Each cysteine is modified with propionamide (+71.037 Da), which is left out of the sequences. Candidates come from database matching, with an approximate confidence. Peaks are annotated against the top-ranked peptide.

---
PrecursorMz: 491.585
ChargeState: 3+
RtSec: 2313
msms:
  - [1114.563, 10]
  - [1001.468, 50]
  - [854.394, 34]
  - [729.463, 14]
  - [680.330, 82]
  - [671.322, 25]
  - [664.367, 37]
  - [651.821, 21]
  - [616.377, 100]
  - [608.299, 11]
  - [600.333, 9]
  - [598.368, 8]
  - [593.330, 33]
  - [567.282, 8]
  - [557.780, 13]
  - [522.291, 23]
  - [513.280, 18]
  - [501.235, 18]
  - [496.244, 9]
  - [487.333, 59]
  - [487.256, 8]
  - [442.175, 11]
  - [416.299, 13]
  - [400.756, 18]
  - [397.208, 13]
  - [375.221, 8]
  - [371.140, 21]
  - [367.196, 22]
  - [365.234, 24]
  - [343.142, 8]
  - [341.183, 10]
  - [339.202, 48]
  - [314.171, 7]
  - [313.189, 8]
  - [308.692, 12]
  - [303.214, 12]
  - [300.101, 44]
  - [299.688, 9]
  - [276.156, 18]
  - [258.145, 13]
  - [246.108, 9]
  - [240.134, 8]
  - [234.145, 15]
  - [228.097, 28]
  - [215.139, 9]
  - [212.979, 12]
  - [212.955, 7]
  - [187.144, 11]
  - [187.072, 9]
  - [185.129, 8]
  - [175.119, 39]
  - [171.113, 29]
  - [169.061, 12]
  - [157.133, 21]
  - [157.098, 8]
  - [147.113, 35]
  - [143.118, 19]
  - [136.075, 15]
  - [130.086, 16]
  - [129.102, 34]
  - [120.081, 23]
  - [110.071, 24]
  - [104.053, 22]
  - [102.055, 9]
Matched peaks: 102.055 -> E immonium | 120.081 -> F immonium | 129.102 -> y1-H2O | 130.086 -> y1-NH3 | 136.075 -> Y immonium | 143.118 -> a2 | 147.113 -> y1 | 171.113 -> b2 | 228.097 -> internal GST-H2O | 234.145 -> y2 | 240.134 -> b3-H2O | 246.108 -> internal GST | 258.145 -> b3 | 341.183 -> b4-H2O | 397.208 -> y3 | 501.235 -> y8^2 | 557.780 -> y9^2 | 608.299 -> y10^2 | 651.821 -> y11^2 | 671.322 -> y12-H2O^2 | 680.330 -> y12^2 | 854.394 -> y7 | 1001.468 -> y8 | 1114.563 -> y9
Suggested sequence: IGSTIFGERDYSK [0.99]
Modified residues: none; Matched intensity: 41%; Cleavages seen: 9 of 12; Observed mass: 1471.733 Da

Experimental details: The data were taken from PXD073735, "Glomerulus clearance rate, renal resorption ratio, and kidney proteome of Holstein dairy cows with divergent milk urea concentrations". The specimen is from Bos taurus. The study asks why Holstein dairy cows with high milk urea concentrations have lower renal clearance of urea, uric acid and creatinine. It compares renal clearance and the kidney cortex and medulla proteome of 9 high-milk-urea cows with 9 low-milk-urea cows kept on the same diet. The protease here was trypsin. Acquisition was done on Q Exactive HF.